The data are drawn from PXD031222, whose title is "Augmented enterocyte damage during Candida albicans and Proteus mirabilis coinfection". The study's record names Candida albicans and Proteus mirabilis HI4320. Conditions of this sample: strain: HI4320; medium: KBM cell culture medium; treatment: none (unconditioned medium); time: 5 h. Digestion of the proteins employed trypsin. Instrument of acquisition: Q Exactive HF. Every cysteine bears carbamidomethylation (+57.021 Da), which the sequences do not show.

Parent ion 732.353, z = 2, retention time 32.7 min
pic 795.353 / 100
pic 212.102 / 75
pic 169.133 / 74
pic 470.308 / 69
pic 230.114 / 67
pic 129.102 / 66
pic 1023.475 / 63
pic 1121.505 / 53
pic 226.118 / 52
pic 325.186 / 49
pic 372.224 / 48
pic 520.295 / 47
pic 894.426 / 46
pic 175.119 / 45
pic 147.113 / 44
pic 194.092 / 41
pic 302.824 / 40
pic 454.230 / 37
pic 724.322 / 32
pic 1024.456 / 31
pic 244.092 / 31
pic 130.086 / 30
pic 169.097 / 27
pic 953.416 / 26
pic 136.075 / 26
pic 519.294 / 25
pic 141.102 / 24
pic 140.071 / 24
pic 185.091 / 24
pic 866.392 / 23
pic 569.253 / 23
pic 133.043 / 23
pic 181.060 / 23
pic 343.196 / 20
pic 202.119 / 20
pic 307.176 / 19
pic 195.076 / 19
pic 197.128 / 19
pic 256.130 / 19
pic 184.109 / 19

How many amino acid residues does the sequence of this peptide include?
Peptide length = 14 residues.

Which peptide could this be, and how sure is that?
QTLPASAPEN(deam)GSYK - 0.99

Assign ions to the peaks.
ion	m/z
y1-H2O	129.102
y1-NH3	130.086
Imm-Y	136.075
int PA-CO	141.102
y1	147.113
int PA	169.097
a2	202.119
b2-H2O	212.102
b2	230.114
int PAS	256.130
b3-H2O	325.186
b3	343.196
y4	454.230
y5	569.253
y7	795.353
y8	866.392
y9	953.416
y10	1024.456
y11	1121.505

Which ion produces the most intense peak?
The m/z 795.353 peak is y7, meaning the last 7 residues (PENGSYK), charge 1+.